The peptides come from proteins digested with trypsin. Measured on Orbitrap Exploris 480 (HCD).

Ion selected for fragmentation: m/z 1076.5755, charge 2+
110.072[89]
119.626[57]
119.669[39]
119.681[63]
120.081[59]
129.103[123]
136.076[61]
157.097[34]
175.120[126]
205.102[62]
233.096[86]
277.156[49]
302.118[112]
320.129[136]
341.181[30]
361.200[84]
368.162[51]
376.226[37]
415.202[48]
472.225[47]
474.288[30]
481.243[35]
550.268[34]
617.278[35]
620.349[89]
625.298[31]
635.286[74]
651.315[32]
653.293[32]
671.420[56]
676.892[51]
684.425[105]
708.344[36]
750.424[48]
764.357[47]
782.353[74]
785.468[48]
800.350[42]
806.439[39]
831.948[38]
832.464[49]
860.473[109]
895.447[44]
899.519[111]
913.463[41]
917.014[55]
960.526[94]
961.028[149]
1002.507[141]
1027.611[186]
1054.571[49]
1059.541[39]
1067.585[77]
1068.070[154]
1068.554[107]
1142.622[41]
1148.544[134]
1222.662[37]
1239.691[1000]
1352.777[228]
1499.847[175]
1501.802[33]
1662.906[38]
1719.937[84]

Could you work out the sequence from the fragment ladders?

Charge 2+ and m/z 1076.5755 put the neutral mass of the precursor at 2151.136 Da.

From the C-terminus, the y series, with water plus one proton (19.018) as its origin:
y1 175.120: +156.102 = R
y2 361.200: +186.080 = W
y3 474.288: +113.088 = L/I
y5 684.425: +210.137 = perhaps L/I + P (order unknown)
y6 785.468: +101.043 = T
y7 899.519: +114.051 = N
y8 1027.611: +128.092 = K
y9 1142.622: +115.011 = D
y10 1239.691: +97.069 = P
y11 1352.777: +113.086 = L/I
y12 1499.847: +147.070 = F
y13 1662.906: +163.059 = Y
y14 1719.937: +57.031 = G
Last y -> MH+ (whole peptide): 432.21 = an unassigned stretch

The b ladder begins at 1.007 (a proton) and is read from the N-terminus:
b2 233.096: +232.089 = perhaps M + T (order unknown)
b3 320.129: +87.033 = S
b(n) 653.293: +333.164 = perhaps F + W (order unknown)
b(n) 913.463: +260.170 = perhaps F + L/I (order unknown)

Given the precursor mass, the b ion at 320.129 and the y ion at 1719.937 break bonds that are 113.09 apart: L/I

These singly charged ions give only part of the sequence: [gap 232.089]SLGYFLPDKNT[gap 210.137]LWR. L stands for leucine or isoleucine, which have the same mass.

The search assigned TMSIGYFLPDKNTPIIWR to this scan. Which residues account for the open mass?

The gap of 232.089 is TM, calculated 232.088.
The gap of 210.137 is PI, calculated 210.137.
Whole peptide: calculated 2151.119 Da, measured 2151.136.

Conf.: 99%
Peaks accounted for: 120.08 immonium F | 136.08 immonium Y | 175.12 y1+ | 205.10 a2+ | 233.10 b2+ | 302.12 b3-H2O+ | 320.13 b3+ | 341.18 PDK internal | 361.20 y2+ | 368.16 GYF internal | 415.20 b4-H2O+ | 472.23 b5-H2O+ | 474.29 y3+ | 620.35 y10++ | 635.29 b6-H2O+ | 653.29 b6+ | 676.89 y11++ | 684.43 y5+ | 750.42 y12++ | 782.35 b7-H2O+ | 785.47 y6+ | 831.95 y13++ | 860.47 y14++ | 895.45 b8-H2O+ | 899.52 y7+ | 913.46 b8+ | 917.01 y15++ | 960.53 y16++ | 961.03 y16++ M+1 | 1027.61 y8+ | 1067.59 prec-H2O++ | 1068.07 prec-NH3++ | 1142.62 y9+ | 1222.66 y10-NH3+ | 1239.69 y10+ | 1352.78 y11+ | 1499.85 y12+ | 1662.91 y13+ | 1719.94 y14+